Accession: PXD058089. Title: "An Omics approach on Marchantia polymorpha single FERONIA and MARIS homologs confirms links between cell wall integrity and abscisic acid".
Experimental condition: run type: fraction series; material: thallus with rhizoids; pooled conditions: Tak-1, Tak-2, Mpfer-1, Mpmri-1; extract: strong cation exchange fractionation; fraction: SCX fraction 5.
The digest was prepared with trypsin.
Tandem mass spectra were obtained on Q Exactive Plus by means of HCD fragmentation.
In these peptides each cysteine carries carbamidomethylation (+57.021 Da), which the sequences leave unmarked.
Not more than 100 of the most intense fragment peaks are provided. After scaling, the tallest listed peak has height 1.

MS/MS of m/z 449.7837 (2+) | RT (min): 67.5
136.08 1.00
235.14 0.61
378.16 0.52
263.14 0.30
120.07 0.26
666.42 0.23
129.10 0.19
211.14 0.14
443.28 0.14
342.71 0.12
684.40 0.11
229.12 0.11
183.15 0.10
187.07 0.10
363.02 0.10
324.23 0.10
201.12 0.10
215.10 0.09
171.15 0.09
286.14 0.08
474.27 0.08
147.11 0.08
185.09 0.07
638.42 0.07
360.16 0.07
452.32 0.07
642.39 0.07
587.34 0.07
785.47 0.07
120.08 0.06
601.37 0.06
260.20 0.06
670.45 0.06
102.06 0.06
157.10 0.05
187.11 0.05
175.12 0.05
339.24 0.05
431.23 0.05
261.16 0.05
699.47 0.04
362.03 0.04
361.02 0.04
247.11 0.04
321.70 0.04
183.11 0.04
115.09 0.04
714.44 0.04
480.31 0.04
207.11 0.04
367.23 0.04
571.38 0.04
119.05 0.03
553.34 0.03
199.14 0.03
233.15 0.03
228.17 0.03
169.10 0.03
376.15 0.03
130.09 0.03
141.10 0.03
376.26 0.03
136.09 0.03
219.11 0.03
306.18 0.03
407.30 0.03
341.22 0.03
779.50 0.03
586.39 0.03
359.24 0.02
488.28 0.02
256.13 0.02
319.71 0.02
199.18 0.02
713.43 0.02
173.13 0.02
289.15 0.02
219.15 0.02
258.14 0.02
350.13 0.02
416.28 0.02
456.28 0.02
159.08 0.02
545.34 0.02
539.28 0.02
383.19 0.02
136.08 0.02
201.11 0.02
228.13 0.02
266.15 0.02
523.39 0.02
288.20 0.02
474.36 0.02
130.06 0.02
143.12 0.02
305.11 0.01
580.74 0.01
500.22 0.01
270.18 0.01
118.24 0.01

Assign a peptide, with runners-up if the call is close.
- IDVKPLIT | 0.99

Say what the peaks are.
{"102.06": "y1-H2O+", "120.07": "y1+", "201.12": "a2+", "229.12": "b2+", "233.15": "y2+", "443.28": "y4+", "456.28": "b4+", "553.34": "b5+", "571.38": "y5+", "638.42": "a6+", "666.42": "b6+", "670.45": "y6+", "779.50": "b7+", "785.47": "y7+"}

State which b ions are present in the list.
b2, b4, b5, b6 and b7.

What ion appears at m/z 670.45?
At m/z 670.45: y6+, corresponding to the last 6 residues (VKPLIT), charge 1+.